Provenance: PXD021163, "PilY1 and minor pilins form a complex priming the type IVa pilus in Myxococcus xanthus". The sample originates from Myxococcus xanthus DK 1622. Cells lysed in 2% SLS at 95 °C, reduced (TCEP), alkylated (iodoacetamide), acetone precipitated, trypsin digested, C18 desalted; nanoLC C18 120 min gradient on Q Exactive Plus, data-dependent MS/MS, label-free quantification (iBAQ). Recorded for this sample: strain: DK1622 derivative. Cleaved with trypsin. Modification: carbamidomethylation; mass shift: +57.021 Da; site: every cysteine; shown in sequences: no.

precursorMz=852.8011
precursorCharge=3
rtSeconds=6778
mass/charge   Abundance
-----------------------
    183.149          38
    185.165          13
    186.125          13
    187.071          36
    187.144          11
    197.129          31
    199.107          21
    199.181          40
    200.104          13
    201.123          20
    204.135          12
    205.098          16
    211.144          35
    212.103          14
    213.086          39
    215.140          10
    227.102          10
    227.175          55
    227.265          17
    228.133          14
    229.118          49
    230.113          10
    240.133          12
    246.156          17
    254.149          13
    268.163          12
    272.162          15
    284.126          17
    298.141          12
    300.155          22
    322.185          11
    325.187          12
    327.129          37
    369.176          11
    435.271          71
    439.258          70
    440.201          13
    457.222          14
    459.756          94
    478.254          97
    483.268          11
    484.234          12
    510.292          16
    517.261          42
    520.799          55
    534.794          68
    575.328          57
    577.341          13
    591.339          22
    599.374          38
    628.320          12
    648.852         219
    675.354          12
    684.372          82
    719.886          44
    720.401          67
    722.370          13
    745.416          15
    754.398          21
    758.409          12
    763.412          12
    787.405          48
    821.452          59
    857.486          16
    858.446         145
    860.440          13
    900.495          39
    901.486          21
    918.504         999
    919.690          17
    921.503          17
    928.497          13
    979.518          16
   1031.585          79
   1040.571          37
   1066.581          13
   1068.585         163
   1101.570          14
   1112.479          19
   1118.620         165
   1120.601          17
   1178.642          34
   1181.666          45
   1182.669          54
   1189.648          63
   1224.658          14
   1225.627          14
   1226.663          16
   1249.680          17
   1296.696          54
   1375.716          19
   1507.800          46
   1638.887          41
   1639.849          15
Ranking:
1) FGLTRPDAPILDAASLPTGLDLFR (0.99)
Modified residues: none
Calculated mass: 2555.3748 Da
Error: +2.6 ppm
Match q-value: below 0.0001
Source protein: Myxococcus xanthus double-CXXCG motif paralogous family (MXAN_7410, Q1CVQ7)
Organism: Myxococcus xanthus
Order not fixed by the main ion series: F1-G2, L3-R5, P6-D7, G19-D21, F23-R24
Explained peaks: {"322.185": "y2", "435.271": "y3", "720.401": "y6", "821.452": "y7", "918.504": "y8", "459.756": "y8++", "1031.585": "y9", "1118.620": "y10", "1189.648": "y11", "1375.716": "y13", "205.098": "b2", "575.328": "b5", "787.405": "b7", "858.446": "b8", "478.254": "b9++", "1068.585": "b10", "534.794": "b10++", "1181.666": "b11", "591.339": "b11++", "1296.696": "b12", "648.852": "b12++", "684.372": "b13++", "719.886": "b14++", "763.412": "b15++", "1638.887": "b16", "900.495": "y8-H2O", "901.486": "y8-NH3", "675.354": "b13-H2O++", "1507.800": "b15-H2O", "754.398": "b15-H2O++", "183.149": "PI-CO internal", "187.071": "DA internal", "187.144": "LT-CO internal", "197.129": "LT-H2O internal", "199.107": "PT internal", "199.181": "IL-CO internal", "201.123": "SL internal", "211.144": "PI internal", "212.103": "AAS-H2O internal", "213.086": "PD internal", "215.140": "LT internal", "227.175": "IL internal", "229.118": "LD internal", "230.113": "AAS internal", "254.149": "GLT-H2O internal", "272.162": "GLT internal", "284.126": "PDA internal", "300.155": "LDA internal", "439.258": "PILD internal", "510.292": "PILDA internal", "1182.669": "b11 isotope"}